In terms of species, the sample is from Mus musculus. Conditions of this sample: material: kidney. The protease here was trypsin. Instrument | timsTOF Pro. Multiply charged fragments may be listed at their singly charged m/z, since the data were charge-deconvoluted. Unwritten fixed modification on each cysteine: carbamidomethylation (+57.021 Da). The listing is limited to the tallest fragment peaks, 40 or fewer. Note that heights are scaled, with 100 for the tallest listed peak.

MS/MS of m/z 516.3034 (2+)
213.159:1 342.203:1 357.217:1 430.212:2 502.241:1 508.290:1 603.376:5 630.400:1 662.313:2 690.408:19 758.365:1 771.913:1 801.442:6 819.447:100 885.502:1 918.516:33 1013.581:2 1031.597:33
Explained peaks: y4+ at 603.376, y5+ at 690.408, y6+ at 819.447, y7+ at 918.516, b2+ at 213.159, b3+ at 342.203, b7+ at 885.502, y6-H2O+ at 801.442, precursor+ at 1031.597
What it could be:
#1 LVESK[hydroxyisobutyryl]LEK [85%]
Mods: hydroxyisobutyrylation on K5
Chemical formula: C46H82N10O16
Error: +1.2 ppm
Intensity explained: 94%
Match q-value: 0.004
From protein: Asialoglycoprotein receptor 1 (Asgr1, P34927)
Residues whose order the peaks leave open: K5-E7